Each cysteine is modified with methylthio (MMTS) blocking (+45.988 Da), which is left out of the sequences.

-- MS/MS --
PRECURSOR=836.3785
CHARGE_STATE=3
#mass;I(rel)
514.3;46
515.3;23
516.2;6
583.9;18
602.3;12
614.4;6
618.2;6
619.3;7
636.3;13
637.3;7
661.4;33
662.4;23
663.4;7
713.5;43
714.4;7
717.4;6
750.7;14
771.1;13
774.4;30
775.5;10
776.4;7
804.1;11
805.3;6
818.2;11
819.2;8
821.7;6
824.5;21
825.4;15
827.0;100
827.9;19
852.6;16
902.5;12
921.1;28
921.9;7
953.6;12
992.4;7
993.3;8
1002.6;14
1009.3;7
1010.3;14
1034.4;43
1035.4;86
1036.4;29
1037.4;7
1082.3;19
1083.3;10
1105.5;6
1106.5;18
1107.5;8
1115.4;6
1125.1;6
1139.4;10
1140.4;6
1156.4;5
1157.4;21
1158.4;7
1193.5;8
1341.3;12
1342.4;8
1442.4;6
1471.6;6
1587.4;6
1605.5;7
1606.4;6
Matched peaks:
602.3 → y6
717.4 → y7
774.4 → y8
902.5 → y9
583.9 → y11++
713.5 → y14++
771.1 → y15++
852.6 → y16++
921.1 → y17++
1002.6 → y18++
804.1 → b7
1082.3 → b9
1341.3 → b12
1442.4 → b13
1605.5 → b14
953.6 → b17++
636.3 → b17+++
1115.4 → b21-H2O++
514.3 → y15+++ or y5-NH3
775.5 → y8 iso1
805.3 → b7 iso1
1083.3 → b9 iso1
1342.4 → b12 iso1
1606.4 → b14 iso1
Peptide: [Gln->pyro-Glu]-QFTGSYHYDSGDTYKGDASLAIK, probability 0.90
Modified residues: cyclisation to pyroglutamate on the N-terminus
Theoretical neutral mass: 2506.1288 Da
Error: -6.0 ppm
Intensity explained: 36%
Measured neutral mass: 2506.114 Da
Order not shown by the fragments: Q1-S5, S10-D12, A18-K23

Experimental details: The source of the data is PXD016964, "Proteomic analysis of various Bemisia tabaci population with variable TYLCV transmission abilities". Source organism: Bemisia tabaci. Recorded for this sample: material: whole adult insects; medium: cotton seedlings. The proteins underwent trypsin digestion. The spectra were recorded on LTQ Orbitrap Velos. Fragment m/z values are accurate only to about 0.5.